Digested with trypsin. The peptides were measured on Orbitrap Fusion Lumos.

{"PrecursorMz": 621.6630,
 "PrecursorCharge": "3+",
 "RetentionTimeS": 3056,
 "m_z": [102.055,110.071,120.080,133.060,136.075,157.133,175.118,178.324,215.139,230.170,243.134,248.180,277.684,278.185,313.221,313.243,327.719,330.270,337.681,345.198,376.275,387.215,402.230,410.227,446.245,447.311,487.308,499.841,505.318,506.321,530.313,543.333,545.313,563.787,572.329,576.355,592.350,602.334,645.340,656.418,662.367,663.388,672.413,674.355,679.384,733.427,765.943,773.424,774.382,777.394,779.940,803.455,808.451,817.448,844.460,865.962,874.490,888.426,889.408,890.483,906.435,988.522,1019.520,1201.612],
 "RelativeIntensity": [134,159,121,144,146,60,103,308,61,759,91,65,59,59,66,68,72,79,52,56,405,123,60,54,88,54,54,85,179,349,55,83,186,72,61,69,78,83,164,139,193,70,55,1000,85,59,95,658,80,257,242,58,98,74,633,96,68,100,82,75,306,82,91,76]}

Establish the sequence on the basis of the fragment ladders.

Precursor (3+) at m/z 621.6630: neutral mass 1861.967 Da.

y series | from C-terminus | start H2O + H+ (19.018):
y1 133.060: +114.042 = N
y(n) 662.367: +529.307 = a gap, left open
y(n) 777.394: +115.027 = D
y(n) 906.435: +129.041 = E
y(n) 1019.520: +113.085 = L/I
Interval from the last y ion to the full peptide (MH+): 843.45 = a gap, left open

b ions, from the N-terminus, starting at a proton (1.007):
b1 345.198: +344.191 = D with the terminal +229.16
b2 446.245: +101.047 = T
b3 545.313: +99.068 = V
b4 674.355: +129.042 = E
b5 773.424: +99.069 = V
b6 844.460: +71.036 = A
b(n) 1201.612: +357.152 = a gap, left open

Result: [TMT6plex]-DTVEVALED[gap 529.307]N, incomplete where a mass is shown. L = Leu or Ile.

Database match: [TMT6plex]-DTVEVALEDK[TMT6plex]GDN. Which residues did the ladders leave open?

K[TMT6plex]GD accounts for the 529.307 gap (calc. 529.306).
Calculated mass 1861.967 Da; observed 1861.967 Da.

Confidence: very high, 99%
Explained peaks:
* 102.055 = imm(E)
* 133.060 = y1
* 215.139 = internal LE-CO
* 230.170 = tag ion
* 243.134 = internal LE
* 345.198 = b1
* 446.245 = b2
* 530.313 = internal DK[TMT6plex]G
* 545.313 = b3
* 602.334 = internal EDK[TMT6plex]
* 645.340 = y4-NH3
* 662.367 = y4
* 674.355 = b4
* 773.424 = b5
* 777.394 = y5
* 779.940 = b10^2
* 808.451 = b11^2
* 844.460 = b6
* 865.962 = b12^2
* 888.426 = y6-H2O
* 889.408 = y6-NH3
* 906.435 = y6
* 1019.520 = y7
* 1201.612 = b9